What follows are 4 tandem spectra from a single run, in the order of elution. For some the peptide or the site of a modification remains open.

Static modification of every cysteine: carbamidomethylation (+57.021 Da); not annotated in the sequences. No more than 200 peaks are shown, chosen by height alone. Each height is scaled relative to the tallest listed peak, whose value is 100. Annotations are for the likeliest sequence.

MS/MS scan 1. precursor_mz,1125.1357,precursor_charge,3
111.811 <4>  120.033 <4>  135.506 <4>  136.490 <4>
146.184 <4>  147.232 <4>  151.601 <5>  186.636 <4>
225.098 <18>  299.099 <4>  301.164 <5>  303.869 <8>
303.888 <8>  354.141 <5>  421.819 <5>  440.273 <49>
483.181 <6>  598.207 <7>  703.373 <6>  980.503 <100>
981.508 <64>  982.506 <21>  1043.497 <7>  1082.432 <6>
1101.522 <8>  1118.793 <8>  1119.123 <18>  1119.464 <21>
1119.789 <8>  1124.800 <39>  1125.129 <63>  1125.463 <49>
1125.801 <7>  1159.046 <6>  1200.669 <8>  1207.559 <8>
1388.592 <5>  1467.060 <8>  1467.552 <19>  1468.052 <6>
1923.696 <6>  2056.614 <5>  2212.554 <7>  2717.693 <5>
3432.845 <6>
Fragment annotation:
m/z 440.273: y3 +HRK
m/z 1043.497: y17^2
m/z 225.098: b2 +SH
m/z 354.141: b3 +E
m/z 483.181: b4 +E
m/z 598.207: b5 +D
m/z 1923.696: b17
m/z 1467.060: b25^2
m/z 1118.793: precursor-18^3
m/z 1124.800: precursor^3
m/z 1119.123: precursor-18^3 M+1
m/z 1119.464: precursor-18^3 M+2
m/z 1119.789: precursor-18^3 M+3
m/z 1125.129: precursor^3 M+1
m/z 1125.463: precursor^3 M+2
m/z 1125.801: precursor^3 M+3
m/z 1467.552: b25^2 M+1
m/z 1468.052: b25^2 M+2
Possible identities:
1) SHEEDDNDDDDVSTEYGHQAHRHQDHRK with an M+1 precursor | 80%
2) SHEEDDN(deam)DDDDVSTEYGHQAHRHQDHRK | 10%
Source protein: Sarcoplasmic reticulum histidine-rich calcium-binding protein (HRC, P23327)

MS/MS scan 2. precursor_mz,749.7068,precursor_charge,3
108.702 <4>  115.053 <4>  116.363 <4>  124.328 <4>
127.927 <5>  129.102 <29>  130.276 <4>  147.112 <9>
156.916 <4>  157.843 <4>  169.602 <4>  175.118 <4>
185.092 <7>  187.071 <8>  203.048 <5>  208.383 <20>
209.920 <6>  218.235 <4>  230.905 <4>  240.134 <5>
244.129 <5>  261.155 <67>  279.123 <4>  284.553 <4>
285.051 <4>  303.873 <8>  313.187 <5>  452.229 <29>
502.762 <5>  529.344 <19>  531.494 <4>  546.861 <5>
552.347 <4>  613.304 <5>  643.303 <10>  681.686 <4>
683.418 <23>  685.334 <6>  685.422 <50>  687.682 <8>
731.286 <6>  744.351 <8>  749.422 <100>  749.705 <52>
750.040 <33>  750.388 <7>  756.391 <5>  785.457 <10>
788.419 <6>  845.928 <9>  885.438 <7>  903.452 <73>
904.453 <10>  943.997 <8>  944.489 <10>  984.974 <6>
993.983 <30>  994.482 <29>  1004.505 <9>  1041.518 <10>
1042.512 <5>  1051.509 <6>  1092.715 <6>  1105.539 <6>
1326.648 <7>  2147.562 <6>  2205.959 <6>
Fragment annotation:
m/z 147.112: y1 +K
m/z 261.155: y2 +N
m/z 903.452: y8
m/z 452.229: y8^2
m/z 1004.505: y9 +T
m/z 502.762: y9^2
m/z 1105.539: y10 +T
m/z 845.928: y16^2
m/z 943.997: y18^2 +PV
m/z 687.682: y20^3 +SS
m/z 187.071: b2 +AD
m/z 756.391: b8
m/z 1041.518: b11 +GVE
m/z 993.983: b20^2
m/z 129.102: y1-18
m/z 244.129: y2-17
m/z 885.438: y8-18
m/z 613.304: b13-18^2
m/z 1326.648: b14-18
m/z 984.974: b20-18^2
m/z 749.705: precursor^3
m/z 185.092: internal-SP
m/z 313.187: internal-PSK
m/z 552.347: internal-PVKAGV
m/z 643.303: internal-PSKQSN(deam)
m/z 750.040: precursor^3 M+1
m/z 904.453: y8 M+1
m/z 994.482: b20^2 M+1
Possible identities:
1) ADSSPVKAGVETTTPSKQSN(deam)NK | 90%
Calculated mass: 2246.1026 Da

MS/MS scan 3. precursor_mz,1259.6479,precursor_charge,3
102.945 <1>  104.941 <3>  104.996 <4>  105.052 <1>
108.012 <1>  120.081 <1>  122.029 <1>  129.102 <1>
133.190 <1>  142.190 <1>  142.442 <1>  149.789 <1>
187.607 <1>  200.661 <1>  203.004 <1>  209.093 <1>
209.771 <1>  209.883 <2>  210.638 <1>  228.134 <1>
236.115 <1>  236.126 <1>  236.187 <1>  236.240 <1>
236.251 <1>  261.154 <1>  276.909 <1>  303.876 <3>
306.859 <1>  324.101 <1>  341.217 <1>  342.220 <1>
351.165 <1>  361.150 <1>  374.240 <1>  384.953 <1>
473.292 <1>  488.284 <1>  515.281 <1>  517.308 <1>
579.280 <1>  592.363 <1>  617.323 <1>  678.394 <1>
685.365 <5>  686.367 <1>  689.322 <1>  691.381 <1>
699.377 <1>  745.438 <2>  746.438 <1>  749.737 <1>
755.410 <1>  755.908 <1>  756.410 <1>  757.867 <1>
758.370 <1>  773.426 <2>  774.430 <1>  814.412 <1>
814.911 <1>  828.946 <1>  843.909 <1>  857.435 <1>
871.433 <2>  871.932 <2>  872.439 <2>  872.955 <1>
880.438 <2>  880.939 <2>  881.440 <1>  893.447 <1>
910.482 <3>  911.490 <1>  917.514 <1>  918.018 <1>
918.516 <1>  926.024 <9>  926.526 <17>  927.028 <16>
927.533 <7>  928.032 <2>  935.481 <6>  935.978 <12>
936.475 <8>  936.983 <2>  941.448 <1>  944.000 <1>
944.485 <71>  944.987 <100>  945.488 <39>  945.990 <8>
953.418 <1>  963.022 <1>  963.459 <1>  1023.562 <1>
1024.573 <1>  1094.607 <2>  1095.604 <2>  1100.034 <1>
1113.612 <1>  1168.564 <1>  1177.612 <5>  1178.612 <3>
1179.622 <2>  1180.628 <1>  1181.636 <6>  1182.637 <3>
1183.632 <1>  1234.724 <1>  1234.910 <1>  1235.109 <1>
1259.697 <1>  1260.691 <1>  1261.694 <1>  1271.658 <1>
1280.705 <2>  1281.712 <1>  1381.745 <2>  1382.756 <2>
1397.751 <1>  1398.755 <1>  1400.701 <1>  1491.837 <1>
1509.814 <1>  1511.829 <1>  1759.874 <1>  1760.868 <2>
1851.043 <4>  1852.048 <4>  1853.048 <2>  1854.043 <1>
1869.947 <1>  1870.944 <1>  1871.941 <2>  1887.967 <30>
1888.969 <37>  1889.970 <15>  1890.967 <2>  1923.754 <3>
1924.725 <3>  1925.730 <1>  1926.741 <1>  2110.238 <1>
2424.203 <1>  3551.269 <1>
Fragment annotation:
m/z 261.154: y2 +NK
m/z 685.365: y6
m/z 926.526: y8 +IK
m/z 129.102: y1-18
m/z 910.482: y17-17^2
m/z 686.367: y6 M+1
m/z 927.533: y8 M+1
Possible identities:
1) IYECNHVEKSVNHGSSVSPPQIISSTIKTHVSNK | 35%

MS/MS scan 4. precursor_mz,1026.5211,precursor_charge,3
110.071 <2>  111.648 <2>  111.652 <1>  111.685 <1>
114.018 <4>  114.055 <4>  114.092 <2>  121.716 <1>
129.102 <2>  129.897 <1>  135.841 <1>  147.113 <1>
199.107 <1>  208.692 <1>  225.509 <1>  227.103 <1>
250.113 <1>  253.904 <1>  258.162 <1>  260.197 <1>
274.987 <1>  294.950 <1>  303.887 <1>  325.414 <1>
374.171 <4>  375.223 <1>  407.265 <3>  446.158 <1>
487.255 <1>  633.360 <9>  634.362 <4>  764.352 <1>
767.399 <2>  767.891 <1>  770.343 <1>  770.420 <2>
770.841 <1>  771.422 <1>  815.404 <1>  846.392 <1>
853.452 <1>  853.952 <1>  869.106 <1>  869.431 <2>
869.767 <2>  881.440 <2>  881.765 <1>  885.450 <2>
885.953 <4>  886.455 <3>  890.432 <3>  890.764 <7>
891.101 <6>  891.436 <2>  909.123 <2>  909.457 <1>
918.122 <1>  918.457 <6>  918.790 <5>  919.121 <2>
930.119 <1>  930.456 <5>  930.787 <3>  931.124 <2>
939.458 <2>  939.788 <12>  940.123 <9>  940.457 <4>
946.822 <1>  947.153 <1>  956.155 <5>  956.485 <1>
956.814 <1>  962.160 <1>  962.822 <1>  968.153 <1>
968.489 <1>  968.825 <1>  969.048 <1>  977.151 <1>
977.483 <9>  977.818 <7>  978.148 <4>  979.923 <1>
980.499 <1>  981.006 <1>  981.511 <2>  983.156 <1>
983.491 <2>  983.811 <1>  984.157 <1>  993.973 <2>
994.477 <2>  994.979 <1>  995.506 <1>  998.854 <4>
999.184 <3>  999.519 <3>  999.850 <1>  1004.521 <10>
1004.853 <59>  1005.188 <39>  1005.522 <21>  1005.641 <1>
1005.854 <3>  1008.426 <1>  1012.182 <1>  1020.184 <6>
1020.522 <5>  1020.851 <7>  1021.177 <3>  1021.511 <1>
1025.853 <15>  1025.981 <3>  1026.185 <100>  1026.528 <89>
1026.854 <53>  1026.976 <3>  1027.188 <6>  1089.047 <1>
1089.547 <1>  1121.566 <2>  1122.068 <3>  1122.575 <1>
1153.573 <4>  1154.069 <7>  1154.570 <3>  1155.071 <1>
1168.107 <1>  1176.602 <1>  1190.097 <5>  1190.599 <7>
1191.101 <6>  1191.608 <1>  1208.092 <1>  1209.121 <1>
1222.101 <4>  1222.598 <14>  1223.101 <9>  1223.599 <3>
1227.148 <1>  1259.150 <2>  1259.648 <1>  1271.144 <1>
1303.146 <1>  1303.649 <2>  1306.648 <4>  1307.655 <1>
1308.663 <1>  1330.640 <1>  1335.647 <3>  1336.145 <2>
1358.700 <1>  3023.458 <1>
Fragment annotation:
m/z 147.113: y1 +K
m/z 260.197: y2 +L
m/z 407.265: y3 +F
m/z 633.360: y5 +PE
m/z 770.420: y6 +H
m/z 885.450: y15^2
m/z 1306.648: b14
m/z 767.399: b16^2 +AR
m/z 1089.047: b22^2
m/z 1153.573: b23^2 +E
m/z 1222.101: b24^2 +H
m/z 129.102: y1-18
m/z 981.511: y8-17
m/z 853.452: y15-64^2
m/z 1004.521: precursor-64^3
m/z 1020.184: precursor-17^3
m/z 1025.853: precursor^3
m/z 110.071: H immonium
m/z 634.362: y5 M+1
m/z 771.422: y6 M+1
m/z 853.952: y15-64^2 M+1
m/z 885.953: y15^2 M+1
m/z 886.455: y15^2 M+2
m/z 1004.853: precursor-64^3 M+1
m/z 1005.188: precursor-64^3 M+2
m/z 1005.522: precursor-64^3 M+3
m/z 1020.522: precursor-17^3 M+1
m/z 1020.851: precursor-17^3 M+2
m/z 1021.177: precursor-17^3 M+3
m/z 1026.185: precursor^3 M+1
m/z 1026.528: precursor^3 M+2
m/z 1026.854: precursor^3 M+3
m/z 1089.547: b22^2 M+1
m/z 1154.069: b23^2 M+1
m/z 1154.570: b23^2 M+2
m/z 1155.071: b23^2 M+3
m/z 1222.598: b24^2 M+1
m/z 1223.101: b24^2 M+2
m/z 1223.599: b24^2 M+3
m/z 1307.655: b14 M+1
m/z 1308.663: b14 M+2
Possible identities:
1) GASQAGAPQGRVPEARPNSM(ox)VVEHPEFLK with an M+2 precursor | 85%
Calculated mass: 3074.5356 Da; Source protein: Gelsolin (GSN, P06396)

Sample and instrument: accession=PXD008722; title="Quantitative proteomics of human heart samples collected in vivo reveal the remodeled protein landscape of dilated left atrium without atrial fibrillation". Sampled organism(s): Homo sapiens. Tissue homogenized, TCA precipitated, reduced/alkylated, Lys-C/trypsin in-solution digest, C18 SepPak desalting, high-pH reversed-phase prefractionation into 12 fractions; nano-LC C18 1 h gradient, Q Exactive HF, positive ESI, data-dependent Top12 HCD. The sample: material: right atrium biopsy; clinical group: mitral valve regurgitation; fraction: 5. Protease: trypsin. These are HCD spectra.